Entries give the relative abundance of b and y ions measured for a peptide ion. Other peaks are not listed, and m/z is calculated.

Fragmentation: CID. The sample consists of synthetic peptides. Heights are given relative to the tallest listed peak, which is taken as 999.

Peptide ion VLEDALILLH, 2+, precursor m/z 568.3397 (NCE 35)
(213.160 250) b2, (269.161 88) y2,
(340.229 88) y6++, (342.202 264) b3,
(382.245 367) y3, (397.742 103) y7++,
(457.229 103) b4, (462.263 338) y8++,
(495.329 573) y4, (518.805 426) y9++,
(528.266 411) b5, (608.413 294) y5,
(641.350 279) b6, (679.450 397) y6,
(754.435 220) b7, (794.477 309) y7,
(867.519 88) b8, (923.520 999) y8,
(980.603 73) b9, (1036.604 44) y9

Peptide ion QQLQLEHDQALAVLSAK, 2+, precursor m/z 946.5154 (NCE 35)
(305.182 125) y3, (418.266 375) y4,
(517.334 250) y5, (588.372 500) y6,
(688.352 250) b12++, (697.886 125) y13++,
(701.456 125) y7, (772.493 250) y8,
(818.457 624) y15++, (900.551 500) y9,
(1015.578 500) y10, (1152.637 999) y11,
(1281.680 749) y12, (1394.764 375) y13,
(1474.765 125) b13

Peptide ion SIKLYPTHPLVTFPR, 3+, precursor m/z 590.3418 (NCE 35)
(175.119 25) y1, (201.123 25) b2,
(260.648 12) y4++, (272.172 25) y2,
(310.182 37) y5++, (329.218 49) b3,
(402.237 12) b7++, (415.250 641) y7++,
(419.240 62) y3, (442.302 259) b4,
(470.766 407) b8++, (483.780 197) y8++,
(519.293 74) b9++, (520.288 271) y4,
(534.303 62) y9++, (575.835 74) b10++,
(582.830 592) y10++, (605.366 148) b5,
(619.356 382) y5, (625.369 49) b11++,
(664.362 999) y11++, (675.893 25) b12++,
(702.419 25) b6, (720.904 851) y12++,
(732.440 136) y6, (749.427 37) b13++,
(784.951 826) y13++, (803.466 86) b7,
(829.493 851) y7, (940.525 370) b8,
(966.552 25) y8, (1067.600 12) y9,
(1164.652 25) y10

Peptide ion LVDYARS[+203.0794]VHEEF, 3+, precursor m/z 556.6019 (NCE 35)
(213.160 120) b2, (328.187 20) b3,
(589.278 20) y8++, (622.817 20) b9++,
(670.810 50) y9++, (687.338 10) b10++,
(728.323 999) y10++, (751.860 120) b11++,
(777.857 80) y11++

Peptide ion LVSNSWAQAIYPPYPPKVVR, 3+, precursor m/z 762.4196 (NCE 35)
(300.192 20) b3, (348.232 80) y6++,
(501.351 20) y4, (526.816 380) y9++,
(598.404 20) y5, (608.348 150) y10++,
(664.890 60) y11++, (687.346 40) b6,
(695.456 40) y6, (700.408 90) y12++,
(799.956 270) y14++, (858.520 10) y7,
(886.442 10) b8, (892.996 170) y15++,
(936.512 130) y16++, (955.572 40) y8,
(957.001 20) b17++, (957.479 30) b9,
(993.533 80) y17++, (1037.049 999) y18++,
(1052.625 90) y9, (1056.070 20) b19++,
(1070.563 30) b10, (1215.688 40) y10,
(1233.626 50) b11

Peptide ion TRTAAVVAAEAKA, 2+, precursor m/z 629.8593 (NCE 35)
(218.150 67) y2, (289.187 146) y3,
(330.190 13) y7++, (350.211 40) b7++,
(359.204 999) b3, (385.730 146) b8++,
(418.230 53) y4, (421.248 80) b9++,
(430.241 27) b4, (450.761 200) y10++,
(485.769 160) b10++, (489.267 426) y5,
(501.278 53) b5, (521.288 53) b11++,
(560.304 613) y6, (585.336 333) b12++,
(600.346 226) b6, (659.372 799) y7,
(699.415 919) b7, (758.441 13) y8,
(770.452 866) b8, (829.478 27) y9,
(841.489 306) b9, (900.515 559) y10,
(970.532 946) b10, (1001.563 40) y11,
(1041.569 999) b11

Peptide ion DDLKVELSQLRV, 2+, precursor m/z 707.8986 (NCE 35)
(274.187 30) y2, (344.145 50) b3,
(350.679 10) b6++, (387.271 50) y3,
(472.240 70) b4, (515.330 80) y4,
(536.330 260) y9++, (571.309 220) b5,
(592.872 999) y10++, (602.362 280) y5,
(649.359 370) b11++, (650.385 240) y11++,
(700.351 60) b6, (715.446 190) y6,
(813.435 90) b7, (844.489 729) y7,
(900.467 40) b8, (943.557 759) y8,
(1028.526 20) b9, (1071.652 70) y9,
(1141.610 20) b10

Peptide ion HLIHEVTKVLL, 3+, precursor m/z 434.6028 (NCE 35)
(132.102 82) y1, (245.186 118) y2,
(251.150 447) b2, (287.202 12) y5++,
(315.672 658) b5++, (336.736 24) y6++,
(344.254 59) y3, (364.234 106) b3,
(365.206 306) b6++, (401.258 35) y7++,
(415.730 999) b7++, (469.787 82) y8++,
(472.349 59) y4, (479.777 176) b8++,
(501.293 282) b4, (526.329 176) y9++,
(529.311 353) b9++, (573.397 364) y5,
(582.871 129) y10++, (585.853 282) b10++,
(630.336 71) b5, (672.465 188) y6,
(729.404 47) b6, (801.508 82) y7,
(830.452 24) b7

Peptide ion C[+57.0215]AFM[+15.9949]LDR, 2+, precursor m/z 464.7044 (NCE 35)
(175.119 80) y1, (232.075 270) b2,
(290.146 140) y2, (349.171 120) y5++,
(379.143 190) b3, (403.230 200) y3,
(526.179 80) b4, (550.265 290) y4,
(639.263 40) b5, (697.334 999) y5,
(754.290 80) b6, (768.371 60) y6

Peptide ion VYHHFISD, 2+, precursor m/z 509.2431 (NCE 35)
(221.077 430) y2, (263.139 40) b2,
(269.132 40) b4++, (334.161 60) y3,
(342.666 50) b5++, (378.177 220) y6++,
(399.208 390) b6++, (400.198 90) b3,
(442.724 999) b7++, (459.709 120) y7++,
(481.229 180) y4, (537.257 70) b4,
(618.288 70) y5, (684.325 180) b5,
(755.347 230) y6, (797.409 989) b6,
(884.441 30) b7, (918.410 30) y7

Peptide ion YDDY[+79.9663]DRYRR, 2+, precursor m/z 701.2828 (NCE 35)
(325.696 350) y4++, (383.209 10) y5++,
(494.283 60) y3, (504.724 649) y6++,
(536.176 10) b7++, (562.238 999) y7++,
(614.227 50) b8++, (619.751 20) y8++,
(637.154 20) b4, (650.385 140) y4,
(752.181 120) b5, (908.282 40) b6,
(1008.441 10) y6, (1071.346 20) b7,
(1227.447 120) b8

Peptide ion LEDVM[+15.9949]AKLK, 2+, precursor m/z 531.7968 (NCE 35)
(243.134 341) b2, (260.197 122) y2,
(353.220 49) y6++, (358.161 268) b3,
(388.292 73) y3, (402.202 73) b7++,
(410.733 609) y7++, (457.229 171) b4,
(459.329 171) y4, (475.255 366) y8++,
(604.265 73) b5, (606.364 292) y5,
(675.302 73) b6, (705.433 268) y6,
(803.397 146) b7, (820.460 999) y7,
(916.481 366) b8, (949.502 97) y8